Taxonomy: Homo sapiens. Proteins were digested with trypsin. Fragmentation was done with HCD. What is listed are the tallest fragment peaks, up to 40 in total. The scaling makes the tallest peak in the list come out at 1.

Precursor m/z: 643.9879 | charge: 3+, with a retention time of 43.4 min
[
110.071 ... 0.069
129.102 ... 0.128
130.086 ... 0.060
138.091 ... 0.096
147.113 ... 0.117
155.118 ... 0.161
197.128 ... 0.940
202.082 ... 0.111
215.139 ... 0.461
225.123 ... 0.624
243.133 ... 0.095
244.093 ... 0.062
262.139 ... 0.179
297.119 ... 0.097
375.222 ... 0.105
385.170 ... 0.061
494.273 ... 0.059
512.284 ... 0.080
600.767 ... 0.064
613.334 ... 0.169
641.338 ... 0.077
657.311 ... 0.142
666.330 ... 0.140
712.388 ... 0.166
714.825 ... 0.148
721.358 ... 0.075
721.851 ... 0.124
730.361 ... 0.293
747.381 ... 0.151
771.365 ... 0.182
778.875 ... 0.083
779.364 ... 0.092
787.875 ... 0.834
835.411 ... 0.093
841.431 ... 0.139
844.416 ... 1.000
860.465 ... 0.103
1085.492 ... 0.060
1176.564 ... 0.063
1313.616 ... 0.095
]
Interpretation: [Acetyl]-SIIDQYELREEHLDK
Conf.: almost certain, 99%
Runners-up: n/a
Mods: acetylation on the N-terminus
Precursor error: -3.2 ppm
Explained intensity: 61%
Source protein: Beta-taxilin (TXLNB, Q8N3L3)
Protein's organism: Homo sapiens
Residues whose order the peaks leave open: S1-I2, Y6-E11
Annotated peaks:
- 110.071: immonium H
- 129.102: y1-18
- 130.086: y1-17
- 147.113: y1
- 215.139: a2
- 225.123: b2-18
- 243.133: b2
- 244.093: internal-DQ
- 262.139: y2
- 375.222: y3
- 494.273: y4-18
- 512.284: y4
- 666.330: y10(2+)
- 721.358: y11-18(2+)
- 721.851: y11-17(2+)
- 730.361: y11(2+)
- 778.875: y12-18(2+)
- 779.364: y12-17(2+)
- 787.875: y12(2+)
- 835.411: y13-18(2+)
- 844.416: y13(2+)